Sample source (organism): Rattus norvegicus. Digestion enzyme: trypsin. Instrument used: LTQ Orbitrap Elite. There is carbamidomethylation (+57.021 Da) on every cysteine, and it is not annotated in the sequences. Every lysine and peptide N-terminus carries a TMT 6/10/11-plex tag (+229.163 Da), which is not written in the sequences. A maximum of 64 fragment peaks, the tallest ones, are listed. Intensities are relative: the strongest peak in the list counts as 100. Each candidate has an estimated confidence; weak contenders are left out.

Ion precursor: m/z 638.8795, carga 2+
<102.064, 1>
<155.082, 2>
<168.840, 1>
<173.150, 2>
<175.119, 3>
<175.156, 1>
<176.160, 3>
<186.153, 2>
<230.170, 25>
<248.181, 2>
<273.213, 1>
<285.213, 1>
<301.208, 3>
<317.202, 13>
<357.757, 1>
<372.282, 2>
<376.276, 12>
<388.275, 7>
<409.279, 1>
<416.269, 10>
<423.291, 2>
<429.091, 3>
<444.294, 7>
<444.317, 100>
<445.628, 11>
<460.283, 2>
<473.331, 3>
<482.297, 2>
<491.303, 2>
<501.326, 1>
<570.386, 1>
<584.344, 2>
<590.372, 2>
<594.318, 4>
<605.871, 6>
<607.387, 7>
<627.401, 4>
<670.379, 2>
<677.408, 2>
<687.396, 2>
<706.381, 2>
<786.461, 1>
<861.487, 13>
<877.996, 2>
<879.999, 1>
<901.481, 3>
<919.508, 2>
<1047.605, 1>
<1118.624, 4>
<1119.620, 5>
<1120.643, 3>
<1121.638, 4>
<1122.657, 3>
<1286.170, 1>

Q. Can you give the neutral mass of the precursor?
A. 1275.744 Da, calculated as (m/z − 1.00728) × 2.

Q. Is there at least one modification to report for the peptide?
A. No, there is none to report.

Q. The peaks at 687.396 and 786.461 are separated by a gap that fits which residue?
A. Spacing 99.065 -> valine (V), residue mass 99.068.

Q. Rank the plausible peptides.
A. {"SVPSSVDK": "99%"}

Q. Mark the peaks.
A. y1 = 376.276, y2 = 491.303, y3 = 590.372, y4 = 677.408, y6 = 861.487, b1 = 317.202, b2 = 416.269, b5 = 687.396, b6 = 786.461, b7 = 901.481, a2 = 388.275, intact tag = 230.170

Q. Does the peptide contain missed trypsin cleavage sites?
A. Zero missed sites.

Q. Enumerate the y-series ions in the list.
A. y1, y2, y3, y4 and y6.

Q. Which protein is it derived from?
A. Islet cell autoantigen 1 (Ica1, Q63054), residues 322 to 329.